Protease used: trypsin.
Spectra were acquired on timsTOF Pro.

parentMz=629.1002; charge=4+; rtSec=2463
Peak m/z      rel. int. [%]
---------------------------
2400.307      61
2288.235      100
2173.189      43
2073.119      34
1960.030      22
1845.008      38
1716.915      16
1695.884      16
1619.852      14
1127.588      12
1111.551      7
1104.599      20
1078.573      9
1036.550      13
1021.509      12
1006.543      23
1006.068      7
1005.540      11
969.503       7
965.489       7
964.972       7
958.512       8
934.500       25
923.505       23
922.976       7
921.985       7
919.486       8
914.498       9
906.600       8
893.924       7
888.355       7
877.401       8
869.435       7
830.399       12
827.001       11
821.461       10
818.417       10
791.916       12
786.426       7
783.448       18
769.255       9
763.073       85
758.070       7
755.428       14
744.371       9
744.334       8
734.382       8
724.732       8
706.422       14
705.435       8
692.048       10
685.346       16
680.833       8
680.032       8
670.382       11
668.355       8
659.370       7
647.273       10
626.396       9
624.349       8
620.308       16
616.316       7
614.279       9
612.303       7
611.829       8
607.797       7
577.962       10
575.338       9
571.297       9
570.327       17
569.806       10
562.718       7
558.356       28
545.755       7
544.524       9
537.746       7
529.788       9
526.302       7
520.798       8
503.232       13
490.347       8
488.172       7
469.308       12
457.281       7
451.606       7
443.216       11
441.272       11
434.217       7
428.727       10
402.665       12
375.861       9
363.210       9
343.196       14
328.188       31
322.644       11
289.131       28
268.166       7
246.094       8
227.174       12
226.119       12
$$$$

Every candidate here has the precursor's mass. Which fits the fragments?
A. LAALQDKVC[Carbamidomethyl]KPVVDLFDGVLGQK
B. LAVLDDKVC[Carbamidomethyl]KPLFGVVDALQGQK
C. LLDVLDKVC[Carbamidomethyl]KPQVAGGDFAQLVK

LLDVLDKVC[Carbamidomethyl]KPQVAGGDFAQLVK, choice C. Match counts for b and y ions: 1 for A, 2 for B and 14 for C.

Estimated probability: 0.99
Interpreted peaks: 227.17 (b2), 328.19 (internal LDV), 343.20 (internal DKV), 441.27 (b4), 443.22 (internal DVLD), 503.23 (internal DKVC[Carbamidomethyl]), 558.36 (y5), 705.44 (y6), 724.73 (y20+++), 763.07 (y21+++), 914.50 (y17-NH3++), 934.50 (y9), 969.50 (b18-H2O++), 1005.54 (y10), 1104.60 (y11), 1716.92 (y16), 1845.01 (y17), 1960.03 (y18), 2073.12 (y19), 2400.31 (y22)